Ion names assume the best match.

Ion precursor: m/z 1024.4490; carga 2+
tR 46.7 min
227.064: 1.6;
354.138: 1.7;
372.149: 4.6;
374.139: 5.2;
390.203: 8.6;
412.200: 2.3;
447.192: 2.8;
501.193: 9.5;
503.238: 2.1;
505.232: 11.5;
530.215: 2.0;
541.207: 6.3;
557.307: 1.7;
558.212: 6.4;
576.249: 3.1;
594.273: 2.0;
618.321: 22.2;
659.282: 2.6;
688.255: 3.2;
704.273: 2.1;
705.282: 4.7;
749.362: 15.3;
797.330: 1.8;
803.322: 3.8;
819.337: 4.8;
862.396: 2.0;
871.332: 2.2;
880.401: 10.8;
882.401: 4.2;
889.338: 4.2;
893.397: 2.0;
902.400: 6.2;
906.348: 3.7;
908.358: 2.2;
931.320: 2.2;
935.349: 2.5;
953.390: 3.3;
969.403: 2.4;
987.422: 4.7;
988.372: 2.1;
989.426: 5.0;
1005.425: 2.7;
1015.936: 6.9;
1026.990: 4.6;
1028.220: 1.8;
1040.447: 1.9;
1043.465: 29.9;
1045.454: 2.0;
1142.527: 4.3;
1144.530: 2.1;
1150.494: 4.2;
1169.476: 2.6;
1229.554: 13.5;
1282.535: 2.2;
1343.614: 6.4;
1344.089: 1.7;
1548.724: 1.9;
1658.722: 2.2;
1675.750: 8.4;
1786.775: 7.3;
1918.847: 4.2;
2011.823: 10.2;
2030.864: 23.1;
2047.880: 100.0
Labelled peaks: 390.203 -> y4, 505.232 -> y5, 618.321 -> y6, 749.362 -> y7, 880.401 -> y8, 1043.465 -> y9, 1142.527 -> y10, 1229.554 -> y11, 1343.614 -> y12, 1675.750 -> y15, 902.400 -> y16++, 1918.847 -> y17, 501.193 -> b4, 558.212 -> b5, 705.282 -> b6, 819.337 -> b7, 906.348 -> b8, 1005.425 -> b9, 862.396 -> y8-H2O, 1658.722 -> y15-NH3, 1786.775 -> y16-NH3, 893.397 -> y16-H2O++, 227.064 -> b2-H2O, 688.255 -> b6-NH3, 889.338 -> b8-NH3, 987.422 -> b9-H2O, 1150.494 -> b10-H2O, 1015.936 -> parent-NH3++, 2047.880 -> parent, 372.149 -> int. DQQ, 447.192 -> int. MLDS
Candidates, best first:
1) EDQQGFNSVYMMLDSGAR - 99%
Modified residues: none; Elemental formula: C85H130N24O31S2; Mass error: +2.9 ppm; Backbone bonds with an ion: 14 of 17; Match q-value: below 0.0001; Source protein: DNA-directed RNA polymerase subunit beta' (rpoC, A5FIJ4); Position in protein: 723-740; Species: Flavobacterium johnsoniae; Measured neutral mass: 2046.883 Da; Stretches of unproven order: S15-R18

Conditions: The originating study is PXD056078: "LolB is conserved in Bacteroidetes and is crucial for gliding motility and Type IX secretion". Species: Flavobacterium johnsoniae. enzyme=trypsin. Instrument for these spectra: timsTOF Pro.